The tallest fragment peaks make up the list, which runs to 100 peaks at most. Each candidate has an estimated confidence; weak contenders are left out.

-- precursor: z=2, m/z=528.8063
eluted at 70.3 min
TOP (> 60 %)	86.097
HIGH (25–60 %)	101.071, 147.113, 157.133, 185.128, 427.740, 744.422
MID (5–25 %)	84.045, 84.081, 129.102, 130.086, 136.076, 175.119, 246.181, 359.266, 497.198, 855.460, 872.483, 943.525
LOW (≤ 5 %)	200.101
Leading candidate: LAQGNDVLVK
Estimated confidence: secure, 99%
PTMs: none
Molecular formula: C46H81N13O15
Precursor error: +0.5 ppm
Share of listed intensity explained: 94%
Cleavages seen: 6 of 9
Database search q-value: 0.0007
From protein: Cytochrome c-type protein (PP_3332, Q88HM2)
Location: 55-64
Observed mass: 1055.598 Da
Peak labels: 147.113 y1 +K, 246.181 y2 +V, 359.266 y3 +L, 744.422 y7, 872.483 y8 +Q, 943.525 y9 +A, 185.128 b2 +LA, 129.102 y1-H2O, 130.086 y1-NH3, 855.460 y8-NH3, 427.740 y8-H2O^2+, 157.133 a2, 200.101 int(AQ), 84.045 immonium Q-NH3, 84.081 immonium K-NH3, 86.097 immonium L/I, 101.071 immonium Q

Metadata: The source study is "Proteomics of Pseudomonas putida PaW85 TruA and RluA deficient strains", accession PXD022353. The specimen is from Pseudomonas putida KT2440. Experimental condition: strain: PaW85 (KT2440 isogenic); material: whole cells; genotype: truA deletion; medium: M9 glucose + casamino acids; time: mid-log phase. The sample was digested using trypsin. Tandem mass spectra were obtained on LTQ Orbitrap XL.